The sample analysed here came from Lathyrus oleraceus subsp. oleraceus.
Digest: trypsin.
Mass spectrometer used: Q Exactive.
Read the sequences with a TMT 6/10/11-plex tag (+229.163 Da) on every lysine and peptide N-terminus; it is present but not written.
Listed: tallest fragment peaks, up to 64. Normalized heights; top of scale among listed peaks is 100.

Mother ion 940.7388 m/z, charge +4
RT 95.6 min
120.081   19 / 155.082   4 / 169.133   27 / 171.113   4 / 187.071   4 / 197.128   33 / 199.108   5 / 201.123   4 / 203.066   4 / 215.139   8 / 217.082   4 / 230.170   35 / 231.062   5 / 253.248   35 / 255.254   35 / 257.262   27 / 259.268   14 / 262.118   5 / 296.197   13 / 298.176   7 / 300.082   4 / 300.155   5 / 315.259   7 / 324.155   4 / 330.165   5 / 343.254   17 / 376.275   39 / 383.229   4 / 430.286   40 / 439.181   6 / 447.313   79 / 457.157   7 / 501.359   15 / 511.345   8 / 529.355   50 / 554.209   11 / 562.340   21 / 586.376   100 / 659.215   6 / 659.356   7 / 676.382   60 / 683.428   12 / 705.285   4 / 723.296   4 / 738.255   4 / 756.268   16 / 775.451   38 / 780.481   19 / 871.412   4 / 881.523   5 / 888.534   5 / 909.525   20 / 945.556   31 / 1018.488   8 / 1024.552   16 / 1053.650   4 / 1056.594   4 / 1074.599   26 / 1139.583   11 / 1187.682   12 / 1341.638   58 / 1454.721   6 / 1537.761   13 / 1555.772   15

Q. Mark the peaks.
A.
120.081,Imm-F
155.082,internal-GP
169.133,internal-PV-CO
171.113,internal-GL
187.071,internal-EG
197.128,internal-PV
199.108,internal-TP
203.066,internal-DS
215.139,internal-IT
217.082,internal-SE
230.170,whole tag
231.062,internal-DD
262.118,internal-NF
296.197,internal-PVV
298.176,internal-TPV
300.155,internal-IEG
315.259,a1
324.155,internal-PPE
330.165,internal-DIT
343.254,b1
376.275,y1
383.229,internal-PVVS
430.286,b2
439.181,internal-PPED
447.313,y2
457.157,internal-PEDD
501.359,a3
511.345,b3-H2O
529.355,b3
554.209,internal-PPEDD
562.340,y3
586.376,b4
659.215,internal-PEDDSD
659.356,y4-NH3
676.382,y4
683.428,b5
775.451,y5
780.481,b6
888.534,y6
909.525,b7
945.556,y7
1024.552,b8
1056.594,y8-H2O
1074.599,y8
1139.583,b9
1187.682,y9
1341.638,b11
1454.721,b12
1537.761,b13-H2O
1555.772,b13

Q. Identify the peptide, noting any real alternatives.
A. LSVGPPEDDSDITPVVSESSANFIEGLVNDAK
Chance of being right: 99%
Other candidates: none

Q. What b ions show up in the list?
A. b1, b2, b3, b4, b5, b6, b7, b8, b9, b11, b12 and b13.

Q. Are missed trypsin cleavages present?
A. There are none.

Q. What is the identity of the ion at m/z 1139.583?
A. m/z 1139.583 corresponds to b9, i.e. the first 9 residues (LSVGPPEDD), charge 1+.

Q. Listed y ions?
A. y1, y2, y3, y4, y5, y6, y7, y8 and y9.